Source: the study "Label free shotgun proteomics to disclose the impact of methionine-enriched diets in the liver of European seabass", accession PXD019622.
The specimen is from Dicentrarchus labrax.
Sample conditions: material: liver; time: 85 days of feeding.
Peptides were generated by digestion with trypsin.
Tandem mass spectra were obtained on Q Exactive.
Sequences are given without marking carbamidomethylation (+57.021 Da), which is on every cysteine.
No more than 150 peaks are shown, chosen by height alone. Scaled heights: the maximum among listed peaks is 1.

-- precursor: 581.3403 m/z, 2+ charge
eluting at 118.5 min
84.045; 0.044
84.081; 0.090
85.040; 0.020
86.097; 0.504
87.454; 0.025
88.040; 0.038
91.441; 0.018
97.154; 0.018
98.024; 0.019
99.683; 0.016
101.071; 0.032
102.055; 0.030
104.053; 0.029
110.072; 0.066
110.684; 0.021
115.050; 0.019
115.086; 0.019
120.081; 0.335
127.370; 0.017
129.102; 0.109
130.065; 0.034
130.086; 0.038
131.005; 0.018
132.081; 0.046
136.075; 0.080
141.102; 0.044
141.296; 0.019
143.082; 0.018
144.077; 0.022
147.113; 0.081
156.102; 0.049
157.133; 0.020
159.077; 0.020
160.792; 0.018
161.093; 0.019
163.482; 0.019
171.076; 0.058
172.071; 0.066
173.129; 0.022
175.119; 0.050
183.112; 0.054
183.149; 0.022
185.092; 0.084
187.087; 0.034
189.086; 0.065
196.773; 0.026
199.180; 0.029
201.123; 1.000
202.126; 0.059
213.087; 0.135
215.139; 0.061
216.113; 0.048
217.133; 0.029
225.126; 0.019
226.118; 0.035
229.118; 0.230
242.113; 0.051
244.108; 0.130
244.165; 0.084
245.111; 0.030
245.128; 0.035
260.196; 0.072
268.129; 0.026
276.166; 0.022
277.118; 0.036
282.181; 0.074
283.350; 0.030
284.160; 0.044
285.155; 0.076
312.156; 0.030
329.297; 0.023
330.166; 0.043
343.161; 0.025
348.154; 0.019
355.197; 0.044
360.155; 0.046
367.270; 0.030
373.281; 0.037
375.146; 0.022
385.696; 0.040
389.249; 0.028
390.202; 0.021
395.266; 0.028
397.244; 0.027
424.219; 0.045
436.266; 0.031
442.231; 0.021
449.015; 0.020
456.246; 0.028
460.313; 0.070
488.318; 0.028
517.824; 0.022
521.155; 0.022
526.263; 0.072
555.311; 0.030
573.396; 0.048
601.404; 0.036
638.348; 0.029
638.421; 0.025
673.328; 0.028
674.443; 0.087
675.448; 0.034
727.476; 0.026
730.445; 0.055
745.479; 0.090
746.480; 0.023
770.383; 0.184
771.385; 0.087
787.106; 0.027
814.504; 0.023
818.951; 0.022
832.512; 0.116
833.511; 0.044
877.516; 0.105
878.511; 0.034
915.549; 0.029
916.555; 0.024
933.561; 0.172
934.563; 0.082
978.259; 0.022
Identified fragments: 147.113 y1 +K, 260.196 y2 +L, 373.281 y3 +I, 460.313 y4 +S, 573.396 y5 +L, 674.443 y6 +T, 745.479 y7 +A, 832.512 y8 +S, 933.561 y9 +T, 229.118 b2 +DI, 330.166 b3 +T, 129.102 y1-H2O, 130.086 y1-NH3, 727.476 y7-H2O, 814.504 y8-H2O, 915.549 y9-H2O, 312.156 b3-H2O, 88.040 a1, 201.123 a2, 159.077 internal-SA, 161.093 internal-TS-CO, 171.076 internal-TS-H2O, 189.086 internal-TS, 215.139 internal-IT, 84.081 immonium K-NH3, 86.097 immonium L/I, 202.126 a2 13C, 675.448 y6 13C, 746.480 y7 13C, 833.511 y8 13C, 916.555 y9-H2O 13C, 934.563 y9 13C
Assignment: DITSATLSILK (very strong)
Molecular formula: C51H92N12O18
Precursor error: +0.7 ppm
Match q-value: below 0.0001
Protein: Acylglycerol kinase, mitochondrial (agk, A0A8C4H4W5)
Protein positions: 177-187
Protein's organism: Dicentrarchus labrax
Observed mass: 1160.666 Da
Order not fixed by the main ion series: D1-I2